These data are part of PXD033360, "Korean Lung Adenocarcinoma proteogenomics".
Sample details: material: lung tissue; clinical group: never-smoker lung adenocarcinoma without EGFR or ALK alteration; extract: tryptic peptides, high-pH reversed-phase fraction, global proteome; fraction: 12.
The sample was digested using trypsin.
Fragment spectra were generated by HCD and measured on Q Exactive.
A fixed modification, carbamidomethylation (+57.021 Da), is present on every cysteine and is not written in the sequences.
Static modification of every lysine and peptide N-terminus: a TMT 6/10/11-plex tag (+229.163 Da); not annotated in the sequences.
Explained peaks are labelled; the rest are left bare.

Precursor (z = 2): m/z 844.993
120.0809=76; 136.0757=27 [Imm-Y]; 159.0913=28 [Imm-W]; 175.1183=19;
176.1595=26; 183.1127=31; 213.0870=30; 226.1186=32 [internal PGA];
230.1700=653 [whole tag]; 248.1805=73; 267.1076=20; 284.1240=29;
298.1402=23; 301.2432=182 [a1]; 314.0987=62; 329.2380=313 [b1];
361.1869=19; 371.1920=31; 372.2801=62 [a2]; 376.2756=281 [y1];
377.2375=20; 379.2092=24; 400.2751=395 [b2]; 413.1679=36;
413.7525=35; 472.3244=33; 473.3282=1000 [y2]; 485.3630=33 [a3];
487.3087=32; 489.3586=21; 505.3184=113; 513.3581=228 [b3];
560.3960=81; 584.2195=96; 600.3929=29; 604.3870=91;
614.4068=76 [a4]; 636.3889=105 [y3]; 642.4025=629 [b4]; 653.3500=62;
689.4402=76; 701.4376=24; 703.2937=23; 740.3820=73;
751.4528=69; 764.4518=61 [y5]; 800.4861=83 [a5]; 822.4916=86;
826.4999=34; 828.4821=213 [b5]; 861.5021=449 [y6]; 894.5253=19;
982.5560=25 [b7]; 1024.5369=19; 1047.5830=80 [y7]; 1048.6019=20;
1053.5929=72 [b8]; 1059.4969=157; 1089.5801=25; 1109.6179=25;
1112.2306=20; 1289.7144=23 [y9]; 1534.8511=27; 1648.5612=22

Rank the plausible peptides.
VAIEWPGAYPK, probability 0.99

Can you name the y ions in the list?
y1, y2, y3, y5, y6, y7 and y9.

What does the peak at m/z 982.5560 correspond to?
That peak, m/z 982.5560, is b7: the first 7 residues (VAIEWPG), charge 1+.